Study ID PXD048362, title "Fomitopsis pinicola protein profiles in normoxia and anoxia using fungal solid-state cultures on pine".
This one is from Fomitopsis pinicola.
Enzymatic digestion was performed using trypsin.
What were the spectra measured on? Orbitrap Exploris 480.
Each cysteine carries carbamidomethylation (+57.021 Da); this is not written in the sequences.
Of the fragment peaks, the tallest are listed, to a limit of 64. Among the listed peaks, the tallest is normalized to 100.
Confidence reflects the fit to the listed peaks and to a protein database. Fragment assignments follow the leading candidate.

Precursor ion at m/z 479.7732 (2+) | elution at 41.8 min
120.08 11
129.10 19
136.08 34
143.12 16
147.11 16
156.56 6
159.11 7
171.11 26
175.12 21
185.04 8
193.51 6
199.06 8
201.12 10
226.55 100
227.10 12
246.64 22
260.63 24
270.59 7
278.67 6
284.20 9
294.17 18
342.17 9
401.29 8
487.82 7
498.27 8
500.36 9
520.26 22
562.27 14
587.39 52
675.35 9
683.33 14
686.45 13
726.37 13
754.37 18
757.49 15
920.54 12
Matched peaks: b(2) 171.11; y(1)-H2O 129.10; y(1) 147.11; a(2) 143.12; y(5) 562.27; b(3) 284.20; y(6) 675.35; y(5)-CH4SO 498.27
Proposed peptide: VALIGPNM(ox)K (90%)
Chemical formula: C42H75N11O12S
Calculated mass: 957.5317 Da
Mass error: +0.1 ppm
Share of listed intensity explained: 19%
Bond coverage: 4 of 8
Another precursor seems to contribute: RHPEYAVSVLLR, charge 3, m/z 480.61; its peaks: y(1) 175.12; b(2) 294.17; y(3) 401.29; y(4) 500.36; b(4) 520.26; y(5) 587.39; b(5) 683.33; y(6) 686.45; b(6) 754.37; y(7) 757.49